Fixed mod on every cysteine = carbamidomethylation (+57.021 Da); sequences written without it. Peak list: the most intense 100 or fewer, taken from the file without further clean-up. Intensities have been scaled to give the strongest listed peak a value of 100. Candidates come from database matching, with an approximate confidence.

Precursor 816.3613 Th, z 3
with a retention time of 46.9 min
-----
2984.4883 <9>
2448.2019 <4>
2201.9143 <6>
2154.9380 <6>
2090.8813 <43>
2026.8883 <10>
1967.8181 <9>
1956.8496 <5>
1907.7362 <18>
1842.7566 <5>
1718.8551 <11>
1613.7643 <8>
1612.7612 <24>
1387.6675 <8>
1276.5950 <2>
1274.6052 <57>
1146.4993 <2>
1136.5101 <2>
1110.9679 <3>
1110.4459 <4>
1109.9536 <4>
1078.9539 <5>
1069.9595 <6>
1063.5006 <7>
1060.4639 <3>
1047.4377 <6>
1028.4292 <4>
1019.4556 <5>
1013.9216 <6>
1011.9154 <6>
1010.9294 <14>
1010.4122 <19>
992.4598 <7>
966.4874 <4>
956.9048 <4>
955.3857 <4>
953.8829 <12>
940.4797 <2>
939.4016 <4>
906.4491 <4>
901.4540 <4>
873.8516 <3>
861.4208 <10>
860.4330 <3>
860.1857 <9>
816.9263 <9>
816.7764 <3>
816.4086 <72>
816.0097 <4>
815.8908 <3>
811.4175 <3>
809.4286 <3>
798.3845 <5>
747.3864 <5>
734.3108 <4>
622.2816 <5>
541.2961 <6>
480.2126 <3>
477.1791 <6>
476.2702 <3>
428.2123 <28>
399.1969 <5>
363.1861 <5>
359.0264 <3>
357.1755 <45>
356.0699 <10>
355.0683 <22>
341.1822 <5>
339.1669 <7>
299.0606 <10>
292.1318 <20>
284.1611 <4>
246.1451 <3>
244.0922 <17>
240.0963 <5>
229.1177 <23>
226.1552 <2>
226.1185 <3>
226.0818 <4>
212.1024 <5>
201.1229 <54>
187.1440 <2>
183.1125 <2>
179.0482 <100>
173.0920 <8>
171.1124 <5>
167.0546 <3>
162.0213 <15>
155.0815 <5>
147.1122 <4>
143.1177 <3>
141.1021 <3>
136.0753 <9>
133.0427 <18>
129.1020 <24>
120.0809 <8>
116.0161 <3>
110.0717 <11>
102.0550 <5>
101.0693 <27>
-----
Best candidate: DLQALCCREGCSM[+15.9949]KELSTLC (0.90)
Mods: oxidation on M13 | Error: +8.2 ppm | Matched intensity: 43% | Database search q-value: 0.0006 | Protein's organism: Mus musculus | Observed mass: 2446.062 Da
Fragment ions:
imm. Q 101.0693
imm. E 102.0550
imm. C(cam) 133.0427
y1 179.0482
a2 201.1229
b2 229.1177
y2 292.1318
b3-H2O 339.1669
b3 357.1755
b4 428.2123
y4 480.2126
b5 541.2961
y14++ 873.8516
y15++ 953.8829
y16++ 1010.4122
b18-NH3++ 1069.9595
y18++ 1109.9536
y18++ isotope 1110.4459
b9 1146.4993
y15-CH4SO 1842.7566
b16 1967.8181
y17 2090.8813
y18-CH4SO 2154.9380
y18-NH3 2201.9143
Likely interfering peptide: QDLPNAMNAAEITDK, charge 2, m/z 815.89; its peaks: y1 147.1122, b2 244.0922, y3 363.1861, y4 476.2702, y7 747.3864, y10 1063.5006, y12 1274.6052

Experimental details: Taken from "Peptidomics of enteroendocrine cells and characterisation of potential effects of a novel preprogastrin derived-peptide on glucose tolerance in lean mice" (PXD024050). Material from Mus musculus was analysed. Protease for the digest: trypsin. For these measurements the instrument was Q Exactive.